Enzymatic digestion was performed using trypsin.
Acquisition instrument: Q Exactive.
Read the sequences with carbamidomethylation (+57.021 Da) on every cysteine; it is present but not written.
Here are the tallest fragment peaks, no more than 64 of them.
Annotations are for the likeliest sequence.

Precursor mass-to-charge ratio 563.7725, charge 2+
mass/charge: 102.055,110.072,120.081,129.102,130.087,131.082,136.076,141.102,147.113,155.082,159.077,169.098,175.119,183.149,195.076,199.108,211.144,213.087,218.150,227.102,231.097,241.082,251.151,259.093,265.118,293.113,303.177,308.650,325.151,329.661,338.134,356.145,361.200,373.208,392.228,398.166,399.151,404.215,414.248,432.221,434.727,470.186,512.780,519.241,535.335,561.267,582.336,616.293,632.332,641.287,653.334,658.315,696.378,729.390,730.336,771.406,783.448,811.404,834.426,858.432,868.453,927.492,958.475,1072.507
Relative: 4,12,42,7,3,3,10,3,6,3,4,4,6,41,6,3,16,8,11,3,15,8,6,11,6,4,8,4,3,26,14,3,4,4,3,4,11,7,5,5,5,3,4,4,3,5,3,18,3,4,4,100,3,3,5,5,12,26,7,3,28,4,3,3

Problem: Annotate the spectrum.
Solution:
- y1, 175.119
- y2, 303.177
- y3, 432.221
- y4, 561.267
- y5, 658.315
- y5^2+, 329.661
- y6, 771.406
- y7, 868.453
- y7^2+, 434.727
- b2, 259.093
- b3, 356.145
- y5-17, 641.287
- b2-18, 241.082
- b3-18, 338.134
- a1, 102.055
- a2, 231.097
- internal PL-28, 183.149
- internal EP-28, 199.108
- internal PL, 211.144
- internal EP, 227.102

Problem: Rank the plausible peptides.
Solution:
  EEPLPEEQR, near certain
Likely also present: GTVRPANDFNPDADAK/3 at m/z 563.28, with y1 147.113, b2 159.077, y2 218.150, y4 404.215, b4 414.248, y5 519.241, b6 582.336, y6 616.293, b7 696.378, y7 730.336, b8 811.404, b9 958.475